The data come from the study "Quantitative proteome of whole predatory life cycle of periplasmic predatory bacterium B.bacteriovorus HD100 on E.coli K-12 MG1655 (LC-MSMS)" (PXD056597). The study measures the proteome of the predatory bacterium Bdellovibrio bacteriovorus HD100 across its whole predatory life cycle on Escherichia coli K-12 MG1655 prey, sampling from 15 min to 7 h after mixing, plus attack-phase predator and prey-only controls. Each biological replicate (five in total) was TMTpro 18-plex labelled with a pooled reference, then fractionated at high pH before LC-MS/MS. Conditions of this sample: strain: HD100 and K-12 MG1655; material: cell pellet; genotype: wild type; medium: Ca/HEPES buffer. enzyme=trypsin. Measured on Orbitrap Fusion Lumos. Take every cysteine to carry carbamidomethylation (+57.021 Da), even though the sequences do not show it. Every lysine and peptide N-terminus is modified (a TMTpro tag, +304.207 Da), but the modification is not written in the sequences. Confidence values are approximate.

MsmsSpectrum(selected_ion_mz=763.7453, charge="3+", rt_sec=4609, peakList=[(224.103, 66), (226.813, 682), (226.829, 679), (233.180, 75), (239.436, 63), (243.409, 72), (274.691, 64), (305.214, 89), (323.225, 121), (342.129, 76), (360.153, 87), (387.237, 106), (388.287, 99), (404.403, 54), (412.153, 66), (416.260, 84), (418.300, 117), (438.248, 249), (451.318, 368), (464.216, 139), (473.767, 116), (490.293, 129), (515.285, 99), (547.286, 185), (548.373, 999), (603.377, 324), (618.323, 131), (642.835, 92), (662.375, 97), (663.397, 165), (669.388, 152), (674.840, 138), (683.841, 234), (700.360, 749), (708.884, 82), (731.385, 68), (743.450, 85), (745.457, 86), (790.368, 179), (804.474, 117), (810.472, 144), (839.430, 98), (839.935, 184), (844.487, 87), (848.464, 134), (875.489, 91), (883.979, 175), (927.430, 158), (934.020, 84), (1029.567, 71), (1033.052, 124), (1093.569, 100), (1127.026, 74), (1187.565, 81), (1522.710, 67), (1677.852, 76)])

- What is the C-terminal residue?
  Lysine (K).

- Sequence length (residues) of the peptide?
  Its length is 14 residues.

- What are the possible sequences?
  RVEADAM[+15.9949]WSLFDPK, 0.99

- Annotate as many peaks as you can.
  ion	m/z
y2++	274.691
tag ion	305.214
internal FDP	360.153
b5++	438.248
y1	451.318
b6++	473.767
b7++	547.286
y2	548.373
y3	663.397
b9-H2O++	674.840
b9++	683.841
b10-H2O++	731.385
b4-NH3	743.450
y4	810.472
b5	875.489
b7-CH4SO	1029.567
b7	1093.569
b12-CH4SO	1677.852